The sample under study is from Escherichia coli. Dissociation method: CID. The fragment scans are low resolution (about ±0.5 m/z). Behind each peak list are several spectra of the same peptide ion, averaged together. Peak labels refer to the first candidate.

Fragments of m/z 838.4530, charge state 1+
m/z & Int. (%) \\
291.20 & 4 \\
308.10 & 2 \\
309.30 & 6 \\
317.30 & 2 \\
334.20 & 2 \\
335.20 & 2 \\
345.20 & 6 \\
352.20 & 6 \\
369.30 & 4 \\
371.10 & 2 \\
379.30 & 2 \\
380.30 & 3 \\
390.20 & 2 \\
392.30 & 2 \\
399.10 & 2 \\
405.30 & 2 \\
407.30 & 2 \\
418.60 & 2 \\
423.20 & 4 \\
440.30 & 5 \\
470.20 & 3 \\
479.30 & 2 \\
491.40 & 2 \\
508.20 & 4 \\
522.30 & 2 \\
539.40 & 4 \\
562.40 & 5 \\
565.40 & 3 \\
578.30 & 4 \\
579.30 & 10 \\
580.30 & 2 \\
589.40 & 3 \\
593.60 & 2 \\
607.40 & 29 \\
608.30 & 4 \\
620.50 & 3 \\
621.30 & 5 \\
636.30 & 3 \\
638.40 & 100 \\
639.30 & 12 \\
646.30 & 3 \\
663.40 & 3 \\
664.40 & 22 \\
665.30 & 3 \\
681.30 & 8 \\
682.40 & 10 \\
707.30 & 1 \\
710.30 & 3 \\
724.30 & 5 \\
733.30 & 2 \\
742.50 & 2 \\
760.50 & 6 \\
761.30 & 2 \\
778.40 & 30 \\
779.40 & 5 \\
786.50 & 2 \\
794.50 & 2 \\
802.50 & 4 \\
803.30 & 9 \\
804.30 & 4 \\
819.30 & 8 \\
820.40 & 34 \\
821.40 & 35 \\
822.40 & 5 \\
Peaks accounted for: 579.30 a6, 607.40 b6, 608.30 b6 isotope, 638.40 y6, 639.30 y6 isotope, 664.40 b7, 665.30 b7 isotope, 820.40 prec-H2O, 821.40 prec-NH3
Interpretation: AEVVAHGR [99%]
Mods: none; Chemical formula: C35H59N13O11; Calculated mass: 837.4457 Da; Share of listed intensity explained: 53%; Protein: Large ribosomal subunit protein bL21 (rplU, P0AG48); Stretches of unproven order: A1-E2, V3-H6